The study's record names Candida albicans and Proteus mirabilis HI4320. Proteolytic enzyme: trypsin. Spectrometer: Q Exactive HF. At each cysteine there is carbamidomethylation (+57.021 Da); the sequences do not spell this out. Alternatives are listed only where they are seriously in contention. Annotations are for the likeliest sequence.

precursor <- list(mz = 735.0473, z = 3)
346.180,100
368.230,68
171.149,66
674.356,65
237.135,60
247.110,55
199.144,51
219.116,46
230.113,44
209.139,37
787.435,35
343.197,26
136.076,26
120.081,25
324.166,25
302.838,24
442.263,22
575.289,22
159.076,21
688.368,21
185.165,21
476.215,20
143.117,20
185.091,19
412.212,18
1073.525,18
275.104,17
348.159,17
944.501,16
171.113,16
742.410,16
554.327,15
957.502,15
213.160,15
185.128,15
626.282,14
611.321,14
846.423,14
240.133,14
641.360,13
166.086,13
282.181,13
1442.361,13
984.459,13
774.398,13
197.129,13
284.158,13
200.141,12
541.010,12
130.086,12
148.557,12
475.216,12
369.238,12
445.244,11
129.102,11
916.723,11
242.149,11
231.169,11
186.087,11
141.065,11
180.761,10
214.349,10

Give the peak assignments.
y2 (231.169), y3 (368.230), y5 (554.327), y6 (641.360), y7 (742.410), y9 (957.502), b2 (199.144), b3 (346.180), b4 (445.244), b7 (674.356), b8 (787.435), y2-H2O (213.160), b3-CH4SO (282.181), a2 (171.149), TGA internal (230.113), GAL internal (242.149), SVH internal (324.166), TGAL internal (343.197), M[Oxidation]VT internal (348.159)

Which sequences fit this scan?
VVM[Oxidation]VTGALVDSGTTNTSSVHVL
Confidence in the match: confident
Could also be: nothing close

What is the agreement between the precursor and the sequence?
The error is -0.1 ppm, given a calculated m/z of 735.0473.